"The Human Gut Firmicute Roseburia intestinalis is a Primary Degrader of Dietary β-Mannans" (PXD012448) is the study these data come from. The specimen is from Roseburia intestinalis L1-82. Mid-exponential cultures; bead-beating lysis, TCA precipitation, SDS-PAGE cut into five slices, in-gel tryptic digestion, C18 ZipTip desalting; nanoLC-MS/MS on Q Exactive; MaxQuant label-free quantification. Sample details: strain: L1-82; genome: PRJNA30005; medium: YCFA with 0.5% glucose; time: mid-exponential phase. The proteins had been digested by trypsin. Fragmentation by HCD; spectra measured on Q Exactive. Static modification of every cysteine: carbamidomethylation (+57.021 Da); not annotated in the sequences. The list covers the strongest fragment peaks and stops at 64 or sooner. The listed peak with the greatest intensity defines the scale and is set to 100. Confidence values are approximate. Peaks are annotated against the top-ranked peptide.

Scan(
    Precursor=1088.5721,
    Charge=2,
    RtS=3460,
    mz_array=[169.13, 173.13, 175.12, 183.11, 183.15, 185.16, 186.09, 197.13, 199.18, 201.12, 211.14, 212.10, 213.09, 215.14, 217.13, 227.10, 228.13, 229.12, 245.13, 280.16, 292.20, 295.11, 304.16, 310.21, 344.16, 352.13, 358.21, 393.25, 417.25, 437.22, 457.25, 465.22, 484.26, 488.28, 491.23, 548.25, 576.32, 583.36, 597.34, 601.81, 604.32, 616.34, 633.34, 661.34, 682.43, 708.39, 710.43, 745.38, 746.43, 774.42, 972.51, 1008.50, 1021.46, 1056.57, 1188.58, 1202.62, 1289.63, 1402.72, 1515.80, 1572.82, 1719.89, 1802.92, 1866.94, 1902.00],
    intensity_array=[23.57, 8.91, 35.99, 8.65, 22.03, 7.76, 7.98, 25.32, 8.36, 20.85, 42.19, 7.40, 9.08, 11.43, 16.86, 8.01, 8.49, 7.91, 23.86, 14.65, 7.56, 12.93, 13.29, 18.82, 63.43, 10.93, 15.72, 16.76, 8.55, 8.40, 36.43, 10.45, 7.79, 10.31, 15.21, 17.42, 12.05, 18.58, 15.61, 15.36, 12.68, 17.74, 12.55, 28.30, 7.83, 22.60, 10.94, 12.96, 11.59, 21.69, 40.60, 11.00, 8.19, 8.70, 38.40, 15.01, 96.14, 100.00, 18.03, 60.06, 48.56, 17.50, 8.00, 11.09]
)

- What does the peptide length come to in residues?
  19 residues in total.

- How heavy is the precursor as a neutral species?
  2175.130 Da, the result of (m/z minus 1.00728) times 2.

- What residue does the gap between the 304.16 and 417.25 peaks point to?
  It works out to 113.09, which fits leucine or isoleucine (L/I) (residue mass 113.08).

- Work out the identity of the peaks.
  1402.72: y12, 1289.63: y11, 344.16: internal PVM(ox), 1572.82: y14, 1719.89: y15, 211.14: b2, 972.51: y8, 1188.58: y10, 457.25: b4, 175.12: y1, 661.34: b6, 197.13: internal PV, 169.13: internal PV-CO, 183.15: a2, 774.42: b7, 310.21: b3, 1515.80: y13, 616.34: y5, 1802.92: y16-CH4SO, 548.25: internal PVM(ox)FG, 393.25: b4-CH4SO, 597.34: b6-CH4SO, 491.23: internal PVM(ox)F, 304.16: y2, 745.38: y6, 295.11: internal M(ox)F, 604.32: b5, 633.34: a6, 576.32: a5, 746.43: a7, 215.14: internal LT, 1902.00: y17-CH4SO, 710.43: b7-CH4SO, 352.13: internal M(ox)FG, 465.22: internal M(ox)FGI, 488.28: y4, 1056.57: p-CH4SO++, 417.25: y3, 228.13: internal NI, 1866.94: y16, 292.20: b3-H2O

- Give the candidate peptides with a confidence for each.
  IPVM(ox)FGILTTDNIEQAIER (firm)

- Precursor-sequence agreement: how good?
  The error is +2.3 ppm, given a calculated m/z of 1088.5696.

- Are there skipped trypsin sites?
  Zero missed sites.

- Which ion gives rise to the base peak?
  The peak at m/z 1402.72 is y12: the last 12 residues (LTTDNIEQAIER), charge 1+.